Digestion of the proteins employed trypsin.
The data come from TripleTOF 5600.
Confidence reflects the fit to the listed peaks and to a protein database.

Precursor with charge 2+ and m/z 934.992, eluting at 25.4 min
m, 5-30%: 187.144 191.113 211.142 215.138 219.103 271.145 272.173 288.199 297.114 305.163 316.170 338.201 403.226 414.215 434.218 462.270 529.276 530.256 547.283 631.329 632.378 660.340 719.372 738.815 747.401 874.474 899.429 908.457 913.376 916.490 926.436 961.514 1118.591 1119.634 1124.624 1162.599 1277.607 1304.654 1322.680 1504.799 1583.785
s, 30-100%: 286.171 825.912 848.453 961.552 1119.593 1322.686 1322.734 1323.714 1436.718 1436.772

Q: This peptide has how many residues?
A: The peptide has 17 residues.

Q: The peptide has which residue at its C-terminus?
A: R, arginine.

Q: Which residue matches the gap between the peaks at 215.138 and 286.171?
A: The residue mass of alanine (A) is 71.037, which matches the gap of 71.033.

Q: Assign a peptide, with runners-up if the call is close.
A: TIAFNPTYLTDGLSSLR - 99%

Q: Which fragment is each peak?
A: 1322.686 y12 | 286.171 b3 | 848.453 y8 | 1436.718 y13 | 747.401 y7 | 529.276 b5-H2O | 961.514 y9 | 926.436 prec-NH3^2 | 632.378 y6 | 1124.624 y10 | 215.138 b2 | 462.270 y4 | 1277.607 b12-NH3 | 1304.654 y12-H2O | 530.256 b5-NH3 | 1583.785 y14 | 908.457 b8 | 547.283 b5 | 187.144 a2 | 288.199 y2

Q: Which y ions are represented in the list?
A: y2, y4, y6, y7, y8, y9, y10, y12, y13 and y14.

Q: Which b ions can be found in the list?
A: b2, b3, b5 and b8.

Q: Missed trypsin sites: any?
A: No missed cleavages.

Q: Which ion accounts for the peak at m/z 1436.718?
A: At m/z 1436.718 the ion is y13, which denotes the last 13 residues (NPTYLTDGLSSLR), charge 1+.